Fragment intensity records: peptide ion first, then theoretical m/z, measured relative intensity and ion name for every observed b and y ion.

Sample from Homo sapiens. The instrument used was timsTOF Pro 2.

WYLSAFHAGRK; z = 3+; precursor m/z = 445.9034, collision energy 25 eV
- 493.780;100 (y9++)
- 437.238;65 (y8++)
- 575.312;56 (y10++)
- 715.400;42 (y6)
- 568.331;40 (y5)
- 393.722;40 (y7++)
- 621.303;28 (b5)
- 360.235;25 (y3)
- 873.469;25 (y8)
- 431.272;19 (y4)

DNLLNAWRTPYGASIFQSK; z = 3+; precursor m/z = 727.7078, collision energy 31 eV
- 549.285;100 (y10++)
- 677.859;96 (y12++)
- 456.245;94 (b4)
- 837.446;91 (y8)
- 770.899;90 (y13++)
- 736.868;87 (b13++)
- 343.161;79 (b3)
- 622.356;79 (y5)
- 1018.005;79 (b18++)
- 492.257;77 (b8++)
- 542.780;76 (b9++)
- 570.288;76 (b5)
- 1097.563;70 (y10)
- 230.077;67 (b2)
- 806.418;67 (y14++)
- 863.439;66 (y15++)
- 509.272;61 (y4)
- 641.325;60 (b6)
- 919.981;57 (y16++)
- 976.523;57 (y17++)
- 983.506;56 (b8)
- 1084.553;56 (b9)
- 709.388;53 (y6)
- 1000.510;43 (y9)

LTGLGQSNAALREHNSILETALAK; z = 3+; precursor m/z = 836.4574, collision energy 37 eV
- 833.468;100 (y15++)
- 218.150;86 (y2)
- 781.905;83 (b15++)
- 797.949;73 (y14++)
- 1033.553;67 (y19++)
- 385.245;66 (b4)
- 969.524;62 (y18++)
- 503.319;61 (y5)
- 1118.606;61 (y21++)
- 868.986;59 (y16++)
- 938.505;59 (b18++)
- 656.354;58 (b13++)
- 1053.551;58 (b20++)
- 570.325;57 (b6)
- 1062.064;57 (y20++)
- 1147.117;56 (y22++)
- 1003.027;55 (b19++)
- 331.234;54 (y3)
- 926.008;51 (y17++)
- 1145.611;49 (b22++)
- 1197.640;41 (y23++)
- 1089.069;40 (b21++)
- 1181.130;38 (b23++)
- 825.421;34 (b16++)
- 858.529;33 (y8)
- 272.160;31 (b3)
- 1196.663;13 (y11)

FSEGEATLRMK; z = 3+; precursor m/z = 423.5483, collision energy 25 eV
- 561.766;100 (b10++)
- 905.487;91 (y8)
- 434.254;90 (y3)
- 547.338;83 (y4)
- 561.285;75 (y10++)
- 848.466;67 (y7)
- 517.769;67 (y9++)
- 453.247;63 (y8++)
- 424.737;61 (y7++)
- 719.423;57 (y6)
- 648.386;46 (y5)
- 278.153;39 (y2)